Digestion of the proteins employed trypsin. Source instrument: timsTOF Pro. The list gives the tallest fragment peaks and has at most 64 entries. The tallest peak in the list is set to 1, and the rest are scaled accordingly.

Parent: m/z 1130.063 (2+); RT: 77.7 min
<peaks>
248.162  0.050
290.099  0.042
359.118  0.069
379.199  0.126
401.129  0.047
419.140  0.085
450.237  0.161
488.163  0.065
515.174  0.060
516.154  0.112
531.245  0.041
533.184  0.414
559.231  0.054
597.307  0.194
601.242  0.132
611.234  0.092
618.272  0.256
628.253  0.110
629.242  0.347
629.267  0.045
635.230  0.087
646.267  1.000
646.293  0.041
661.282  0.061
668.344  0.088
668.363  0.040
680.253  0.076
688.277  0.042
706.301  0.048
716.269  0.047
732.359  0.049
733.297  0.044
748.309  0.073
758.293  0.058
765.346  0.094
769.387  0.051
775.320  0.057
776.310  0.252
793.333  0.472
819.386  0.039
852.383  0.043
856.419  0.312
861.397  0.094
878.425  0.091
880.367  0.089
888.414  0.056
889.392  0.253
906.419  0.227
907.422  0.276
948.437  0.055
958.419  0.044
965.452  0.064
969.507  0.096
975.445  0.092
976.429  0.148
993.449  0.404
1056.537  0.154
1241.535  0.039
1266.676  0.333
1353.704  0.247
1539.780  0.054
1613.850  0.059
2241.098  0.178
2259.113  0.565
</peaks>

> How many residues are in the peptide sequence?
Residue count: 21.

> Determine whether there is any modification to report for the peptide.
Yes, this peptide carries oxidation on M8.

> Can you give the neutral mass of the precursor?
2258.111 Da, found by subtracting 1.00728 from the m/z and multiplying the difference by 2.

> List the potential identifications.
PSEANIFM(+15.99)SPISISTAFAMTK 0.90

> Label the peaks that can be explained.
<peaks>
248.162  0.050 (y2)
290.099  0.042 (none)
359.118  0.069 (none)
379.199  0.126 (y3)
401.129  0.047 (none)
419.140  0.085 (none)
450.237  0.161 (y4)
488.163  0.065 (none)
515.174  0.060 (none)
516.154  0.112 (none)
531.245  0.041 (none)
533.184  0.414 (none)
559.231  0.054 (none)
597.307  0.194 (y5)
601.242  0.132 (none)
611.234  0.092 (none)
618.272  0.256 (none)
628.253  0.110 (none)
629.242  0.347 (none)
629.267  0.045 (none)
635.230  0.087 (none)
646.267  1.000 (none)
646.293  0.041 (none)
661.282  0.061 (none)
668.344  0.088 (y6)
668.363  0.040 (none)
680.253  0.076 (none)
688.277  0.042 (none)
706.301  0.048 (none)
716.269  0.047 (none)
732.359  0.049 (none)
733.297  0.044 (none)
748.309  0.073 (none)
758.293  0.058 (none)
765.346  0.094 (none)
769.387  0.051 (y7)
775.320  0.057 (none)
776.310  0.252 (none)
793.333  0.472 (none)
819.386  0.039 (none)
852.383  0.043 (none)
856.419  0.312 (y8)
861.397  0.094 (none)
878.425  0.091 (none)
880.367  0.089 (none)
888.414  0.056 (none)
889.392  0.253 (none)
906.419  0.227 (none)
907.422  0.276 (none)
948.437  0.055 (none)
958.419  0.044 (none)
965.452  0.064 (none)
969.507  0.096 (y9)
975.445  0.092 (none)
976.429  0.148 (none)
993.449  0.404 (b9)
1056.537  0.154 (y10)
1241.535  0.039 (none)
1266.676  0.333 (y12)
1353.704  0.247 (y13)
1539.780  0.054 (none)
1613.850  0.059 (none)
2241.098  0.178 (none)
2259.113  0.565 (prec)
</peaks>

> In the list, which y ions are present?
y2, y3, y4, y5, y6, y7, y8, y9, y10, y12 and y13.

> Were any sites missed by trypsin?
None present.

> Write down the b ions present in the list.
b9.